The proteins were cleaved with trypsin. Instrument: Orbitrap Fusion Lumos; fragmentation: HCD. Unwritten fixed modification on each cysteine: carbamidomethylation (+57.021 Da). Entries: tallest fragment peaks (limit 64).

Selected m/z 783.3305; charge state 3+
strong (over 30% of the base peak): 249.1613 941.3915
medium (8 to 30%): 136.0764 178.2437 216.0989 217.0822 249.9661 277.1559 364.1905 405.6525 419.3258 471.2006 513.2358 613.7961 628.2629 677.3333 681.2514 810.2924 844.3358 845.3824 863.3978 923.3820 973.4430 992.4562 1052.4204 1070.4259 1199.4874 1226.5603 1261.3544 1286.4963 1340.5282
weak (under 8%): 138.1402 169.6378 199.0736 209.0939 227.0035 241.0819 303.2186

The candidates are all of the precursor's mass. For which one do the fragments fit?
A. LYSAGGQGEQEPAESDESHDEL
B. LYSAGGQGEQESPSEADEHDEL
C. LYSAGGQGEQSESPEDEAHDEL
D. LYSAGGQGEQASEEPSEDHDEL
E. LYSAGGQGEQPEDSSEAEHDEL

Best fit: D
Count the b and y ions that match: 6 for A, 5 for B, 5 for C, 12 for D and 5 for E.

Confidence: high
What each peak is:
941.3915: y8
249.1613: a2
277.1559: b2
471.2006: y8++
136.0764: imm. Y
923.3820: y8-H2O
681.2514: PSEDHD internal
628.2629: y5
1052.4204: y9-H2O
217.0822: SE internal
513.2358: y4
216.0989: SAG internal
1286.4963: y11
844.3358: y7
677.3333: b7
1199.4874: y10
973.4430: b10-H2O
1070.4259: y9
863.3978: b9
364.1905: b3
845.3824: b9-H2O
199.0736: SE-H2O internal